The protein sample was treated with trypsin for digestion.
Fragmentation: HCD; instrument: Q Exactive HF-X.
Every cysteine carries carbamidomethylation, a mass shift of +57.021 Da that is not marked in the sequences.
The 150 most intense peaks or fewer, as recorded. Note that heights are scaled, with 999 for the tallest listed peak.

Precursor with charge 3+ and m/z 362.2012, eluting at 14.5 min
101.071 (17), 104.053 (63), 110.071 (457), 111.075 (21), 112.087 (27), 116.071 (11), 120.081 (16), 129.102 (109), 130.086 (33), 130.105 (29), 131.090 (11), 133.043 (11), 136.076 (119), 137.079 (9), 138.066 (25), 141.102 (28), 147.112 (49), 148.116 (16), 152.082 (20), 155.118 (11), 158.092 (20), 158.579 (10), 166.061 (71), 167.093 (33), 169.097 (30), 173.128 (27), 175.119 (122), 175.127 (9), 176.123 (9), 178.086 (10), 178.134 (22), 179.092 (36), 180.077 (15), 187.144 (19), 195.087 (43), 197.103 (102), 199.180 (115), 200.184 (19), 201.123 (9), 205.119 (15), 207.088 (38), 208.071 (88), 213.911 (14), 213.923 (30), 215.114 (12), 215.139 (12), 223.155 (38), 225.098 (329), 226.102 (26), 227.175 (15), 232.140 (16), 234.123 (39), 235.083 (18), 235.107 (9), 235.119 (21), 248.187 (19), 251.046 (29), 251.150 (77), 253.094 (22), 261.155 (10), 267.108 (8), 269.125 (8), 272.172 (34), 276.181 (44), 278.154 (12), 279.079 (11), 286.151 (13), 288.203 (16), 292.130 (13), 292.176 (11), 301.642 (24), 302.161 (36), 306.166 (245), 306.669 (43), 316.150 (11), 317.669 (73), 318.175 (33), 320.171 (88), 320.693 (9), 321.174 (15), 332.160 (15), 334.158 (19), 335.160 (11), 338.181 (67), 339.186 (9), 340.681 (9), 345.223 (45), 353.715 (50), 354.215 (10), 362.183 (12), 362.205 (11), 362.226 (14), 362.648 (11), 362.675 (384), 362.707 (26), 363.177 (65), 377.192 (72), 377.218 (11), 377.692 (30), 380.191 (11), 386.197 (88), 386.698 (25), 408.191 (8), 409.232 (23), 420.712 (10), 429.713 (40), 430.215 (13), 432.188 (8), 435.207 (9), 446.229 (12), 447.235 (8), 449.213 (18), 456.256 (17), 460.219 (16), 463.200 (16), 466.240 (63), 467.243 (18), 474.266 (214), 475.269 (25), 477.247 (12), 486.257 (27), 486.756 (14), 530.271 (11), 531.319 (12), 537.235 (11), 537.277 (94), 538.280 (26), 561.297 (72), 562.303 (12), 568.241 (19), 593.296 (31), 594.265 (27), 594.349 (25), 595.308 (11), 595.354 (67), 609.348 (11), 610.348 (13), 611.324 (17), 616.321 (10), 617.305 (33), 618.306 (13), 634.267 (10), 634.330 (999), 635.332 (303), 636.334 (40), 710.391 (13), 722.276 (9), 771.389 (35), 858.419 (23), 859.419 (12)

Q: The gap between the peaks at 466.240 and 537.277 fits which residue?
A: Observed 71.037, residue mass 71.037, matched to alanine (A).

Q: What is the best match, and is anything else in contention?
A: IISHPAYQR (99%)

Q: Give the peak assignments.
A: imm(Q) 101.071; imm(H) 110.071; imm(H) isotope 111.075; imm(R-NH3) 112.087; imm(Y) 136.076; imm(Y) isotope 137.079; int. PA-CO 141.102; y1-NH3 158.092; int. PA 169.097; int. IS-CO 173.128; y1 175.119; y1 isotope 176.123; int. SH-CO 197.103; a2 199.180; a2 isotope 200.184; int. IS 201.123; int. SH-H2O 207.088; int. SH 225.098; int. SH isotope 226.102; b2 227.175; int. AY 235.107; int. HP 235.119; y2-NH3 286.151; int. YQ 292.130; y5^2 317.669; int. ISH-H2O 320.171; int. ISH-H2O isotope 321.174; int. PAY 332.160; int. ISH 338.181; int. ISH isotope 339.186; y6^2 386.197; y6^2 isotope 386.698; y7-H2O^2 420.712; y7^2 429.713; y7^2 isotope 430.215; y3-NH3 449.213; int. PAYQ 460.219; y3 466.240; y3 isotope 467.243; y8-H2O^2 477.247; y8^2 486.257; y8^2 isotope 486.756; y4 537.277; y4 isotope 538.280; y5-NH3 617.305; y5-NH3 isotope 618.306; y5 634.330; y5 isotope 635.332; y5 2nd isotope 636.334; y6 771.389; y7 858.419; y7 isotope 859.419

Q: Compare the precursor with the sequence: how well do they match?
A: The expected m/z is 362.2015, making the error -0.7 ppm.